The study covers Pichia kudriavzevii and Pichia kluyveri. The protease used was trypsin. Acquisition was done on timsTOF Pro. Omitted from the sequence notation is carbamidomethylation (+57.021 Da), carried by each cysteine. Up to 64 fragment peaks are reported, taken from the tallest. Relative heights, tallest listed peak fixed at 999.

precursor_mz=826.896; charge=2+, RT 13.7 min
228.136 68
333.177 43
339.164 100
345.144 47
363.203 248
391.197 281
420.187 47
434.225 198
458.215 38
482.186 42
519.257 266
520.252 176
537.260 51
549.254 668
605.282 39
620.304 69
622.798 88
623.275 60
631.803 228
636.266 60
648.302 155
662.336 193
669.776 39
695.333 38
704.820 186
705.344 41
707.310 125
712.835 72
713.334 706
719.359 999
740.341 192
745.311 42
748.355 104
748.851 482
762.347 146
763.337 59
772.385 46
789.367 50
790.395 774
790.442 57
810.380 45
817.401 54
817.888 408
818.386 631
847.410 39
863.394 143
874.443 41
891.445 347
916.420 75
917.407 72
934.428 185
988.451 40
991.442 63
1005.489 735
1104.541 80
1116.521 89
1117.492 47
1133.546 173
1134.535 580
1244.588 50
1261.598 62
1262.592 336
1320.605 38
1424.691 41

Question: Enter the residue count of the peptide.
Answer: Length: 16 residues.

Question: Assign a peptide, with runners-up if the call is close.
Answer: GVAYQQ[Deamidated]NTAGLDTDAK
Match confidence: 90%
Could also be: GVAYQ[Deamidated]QNTAGLDTDAK [5%]
The peaks do not settle the modification site.

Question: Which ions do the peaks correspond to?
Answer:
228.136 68 b3
333.177 43 y3
339.164 100 ?
345.144 47 int(Q[Deamidated]NT)
363.203 248 a4
391.197 281 b4
420.187 47 ?
434.225 198 y4
458.215 38 ?
482.186 42 ?
519.257 266 b5
520.252 176 ?
537.260 51 ?
549.254 668 y5
605.282 39 ?
620.304 69 a6
622.798 88 y12-H2O²⁺
623.275 60 y12-NH3²⁺
631.803 228 y12²⁺
636.266 60 ?
648.302 155 b6
662.336 193 y6
669.776 39 ?
695.333 38 ?
704.820 186 y13-NH3²⁺
705.344 41 ?
707.310 125 ?
712.835 72 ?
713.334 706 y13²⁺
719.359 999 y7
740.341 192 y14-NH3²⁺
745.311 42 b7-NH3
748.355 104 ?
748.851 482 y14²⁺
762.347 146 b7
763.337 59 ?
772.385 46 y8-H2O
789.367 50 y15-H2O²⁺
790.395 774 y8
790.442 57 ?
810.380 45 ?
817.401 54 ?
817.888 408 prec-H2O²⁺
818.386 631 prec-NH3²⁺
847.410 39 ?
863.394 143 b8
874.443 41 ?
891.445 347 y9
916.420 75 b9-H2O
917.407 72 b9-NH3
934.428 185 b9
988.451 40 y10-NH3
991.442 63 b10
1005.489 735 y10
1104.541 80 b11
1116.521 89 y11-H2O
1117.492 47 y11-NH3
1133.546 173 ?
1134.535 580 y11
1244.588 50 y12-H2O
1261.598 62 ?
1262.592 336 y12
1320.605 38 b13
1424.691 41 ?